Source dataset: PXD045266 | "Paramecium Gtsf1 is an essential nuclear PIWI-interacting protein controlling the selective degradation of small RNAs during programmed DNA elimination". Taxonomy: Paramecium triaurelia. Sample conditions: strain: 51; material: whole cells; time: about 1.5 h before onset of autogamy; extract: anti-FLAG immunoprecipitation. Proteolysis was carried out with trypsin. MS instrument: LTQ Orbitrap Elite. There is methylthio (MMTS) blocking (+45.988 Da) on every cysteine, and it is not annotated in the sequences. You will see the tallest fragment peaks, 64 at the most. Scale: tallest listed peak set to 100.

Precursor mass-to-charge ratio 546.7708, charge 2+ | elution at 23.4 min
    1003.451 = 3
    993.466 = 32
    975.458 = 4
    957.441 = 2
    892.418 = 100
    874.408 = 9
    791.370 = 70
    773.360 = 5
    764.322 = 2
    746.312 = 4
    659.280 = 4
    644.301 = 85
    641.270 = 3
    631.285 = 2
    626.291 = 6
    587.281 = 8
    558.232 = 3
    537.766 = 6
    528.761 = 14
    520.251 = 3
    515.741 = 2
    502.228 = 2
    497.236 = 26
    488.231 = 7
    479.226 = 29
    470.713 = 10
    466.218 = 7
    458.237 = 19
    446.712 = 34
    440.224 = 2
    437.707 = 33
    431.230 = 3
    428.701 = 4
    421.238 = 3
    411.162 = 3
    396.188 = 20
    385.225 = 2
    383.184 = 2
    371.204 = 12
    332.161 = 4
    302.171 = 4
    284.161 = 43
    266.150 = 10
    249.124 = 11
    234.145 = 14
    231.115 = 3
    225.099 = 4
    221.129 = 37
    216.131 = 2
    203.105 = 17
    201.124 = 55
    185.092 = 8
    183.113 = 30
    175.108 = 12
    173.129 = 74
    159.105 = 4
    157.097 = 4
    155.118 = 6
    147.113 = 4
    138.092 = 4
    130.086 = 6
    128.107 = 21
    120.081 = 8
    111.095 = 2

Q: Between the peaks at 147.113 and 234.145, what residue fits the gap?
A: Subtraction gives 87.032, which matches the residue mass of serine (S) (87.032).

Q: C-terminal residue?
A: The residue is lysine (K).

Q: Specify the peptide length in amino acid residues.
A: The peptide has 10 residues.

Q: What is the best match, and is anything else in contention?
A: VTTFGESHSK
Confidence: confident, 99%
Also possible: none

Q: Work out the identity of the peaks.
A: 147.113 -> y1; 234.145 -> y2; 371.204 -> y3; 458.237 -> y4; 587.281 -> y5; 644.301 -> y6; 791.370 -> y7; 396.188 -> y7²⁺; 892.418 -> y8; 446.712 -> y8²⁺; 993.466 -> y9; 497.236 -> y9²⁺; 201.124 -> b2; 302.171 -> b3; 130.086 -> y1-NH3; 440.224 -> y4-H2O; 626.291 -> y6-H2O; 773.360 -> y7-H2O; 874.408 -> y8-H2O; 437.707 -> y8-H2O²⁺; 975.458 -> y9-H2O; 488.231 -> y9-H2O²⁺; 183.113 -> b2-H2O; 284.161 -> b3-H2O; 431.230 -> b4-H2O; 173.129 -> a2; 537.766 -> p-H2O²⁺; 221.129 -> int TF-CO; 225.099 -> int SH; 231.115 -> int TF-H2O; 249.124 -> int TF; 411.162 -> int GESH; 120.081 -> imm. F

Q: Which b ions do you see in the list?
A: b2 and b3.

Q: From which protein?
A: Chorismate synthase (POCTA_138.1.T0430112, A0A8S1UGK9, Paramecium octaurelia), residues 10 to 19; number of other genes with the same peptide: 3.

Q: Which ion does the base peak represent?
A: mz=892.418; ion=y8; description=the last 8 residues (TFGESHSK), charge 1+